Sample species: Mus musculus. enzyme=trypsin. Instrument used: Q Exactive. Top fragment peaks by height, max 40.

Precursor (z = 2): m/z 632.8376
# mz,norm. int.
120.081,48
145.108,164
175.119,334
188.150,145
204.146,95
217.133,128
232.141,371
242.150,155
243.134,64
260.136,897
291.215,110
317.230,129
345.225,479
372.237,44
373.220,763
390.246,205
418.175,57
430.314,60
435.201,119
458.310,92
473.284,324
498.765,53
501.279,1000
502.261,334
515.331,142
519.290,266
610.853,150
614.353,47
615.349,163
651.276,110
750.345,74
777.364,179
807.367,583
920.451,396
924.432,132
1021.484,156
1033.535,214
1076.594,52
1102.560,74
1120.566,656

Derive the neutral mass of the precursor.
1263.661 Da = 2 × (m/z − 1.00728).

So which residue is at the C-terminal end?
Arginine, symbol R.

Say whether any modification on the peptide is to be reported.
Yes. Modification list: an iTRAQ 4-plex tag on the N-terminus.

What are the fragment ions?
175.119 = y(1)+ +R; 435.201 = y(3)+ +ME; 651.276 = y(5)+ +SE; 750.345 = y(6)+ +V; 807.367 = y(7)+ +G; 920.451 = y(8)+ +I; 1033.535 = y(9)+ +I; 232.141 = b(1)+ +[+144.1021]-S; 345.225 = b(2)+ +I; 458.310 = b(3)+ +I; 515.331 = b(4)+ +G; 418.175 = y(3)-NH3+; 204.146 = a(1)+; 317.230 = a(2)+; 430.314 = a(3)+; 145.108 = tag ion

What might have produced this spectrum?
1) [+144.1021]-SIIGVSEMER (secure)

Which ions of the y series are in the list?
y1, y3, y5, y6, y7, y8 and y9.